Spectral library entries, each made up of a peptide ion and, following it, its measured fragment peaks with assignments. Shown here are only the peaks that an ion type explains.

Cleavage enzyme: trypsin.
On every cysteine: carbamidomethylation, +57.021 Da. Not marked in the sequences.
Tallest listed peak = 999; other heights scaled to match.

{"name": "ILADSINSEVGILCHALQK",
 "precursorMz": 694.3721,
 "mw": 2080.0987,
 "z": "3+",
 "MZ": [147.108, 159.076, 185.132, 187.068, 199.175, 202.080, 227.170, 274.100, 275.170, 331.123, 387.185, 388.257, 459.299, 595.296, 596.351, 756.380, 869.454, 919.461, 927.980, 982.553, 984.515, 1039.577, 1040.568, 1081.524, 1099.560, 1138.641, 1267.663, 1354.722, 1468.753, 1581.819, 1668.873, 1783.894],
 "RelativeIntensity": [25, 25, 37, 37, 433, 74, 393, 185, 74, 74, 173, 50, 50, 91, 161, 246, 346, 62, 999, 61, 222, 455, 99, 27, 25, 357, 62, 150, 86, 71, 160, 260],
 "ion": ["y1", "internal AD-28", "internal LA", "internal AD", "a2", "internal NS", "b2", "internal ADS", "y2", "internal NSE", "internal LADS", "y3", "y4", "y16^3+", "y5", "y6", "y7", "y17-17^2+", "y17^2+", "y8", "y18^2+", "y9", "y9 iso1", "b11-18", "b11", "y10", "y11", "y12", "y13", "y14", "y15", "y16"]}
Estimated confidence: confident, 99%

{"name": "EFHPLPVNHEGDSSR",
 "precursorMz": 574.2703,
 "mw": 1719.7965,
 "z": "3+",
 "MZ": [414.192, 521.237, 549.264, 568.268, 606.307, 650.281, 654.322, 916.431, 934.487, 1000.407, 1097.482, 1210.620],
 "RelativeIntensity": [298, 337, 561, 337, 337, 224, 999, 224, 224, 112, 556, 119],
 "ion": ["b3", "y5", "y10^2+", "p-18^3+", "b5-18", "y6", "y12^2+", "b8-18", "b8", "y9", "y10", "y11"]}
Estimated confidence: confident, 99%

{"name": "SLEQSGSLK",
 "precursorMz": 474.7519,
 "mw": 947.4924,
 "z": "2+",
 "MZ": [129.099, 130.086, 147.109, 173.128, 188.099, 201.122, 216.100, 260.198, 310.166, 330.162, 365.691, 404.250, 491.282, 601.335, 602.304, 619.345, 689.312, 730.369, 748.384, 861.461],
 "RelativeIntensity": [14, 17, 34, 347, 14, 186, 31, 119, 25, 78, 26, 52, 258, 24, 104, 205, 18, 163, 999, 49],
 "ion": ["y1-18", "y1-17", "y1", "a2", "internal QS-28", "b2", "internal QS", "y2", "y6^2+", "b3", "y7-18^2+", "y4", "y5", "y6-18", "y6-17", "y6", "b7", "y7-18", "y7", "y8"]}
Estimated confidence: confident, 99%

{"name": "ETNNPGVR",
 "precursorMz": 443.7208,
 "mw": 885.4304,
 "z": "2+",
 "MZ": [231.098, 327.130, 331.213, 411.241, 428.262, 441.169, 542.301, 656.341, 694.335, 757.393],
 "RelativeIntensity": [55, 111, 112, 139, 999, 222, 195, 418, 55, 56],
 "ion": ["b2", "b3-18", "y3", "y4-17", "y4", "b4-18", "y5", "y6", "b7-18", "y7"]}
Estimated confidence: confident, 99%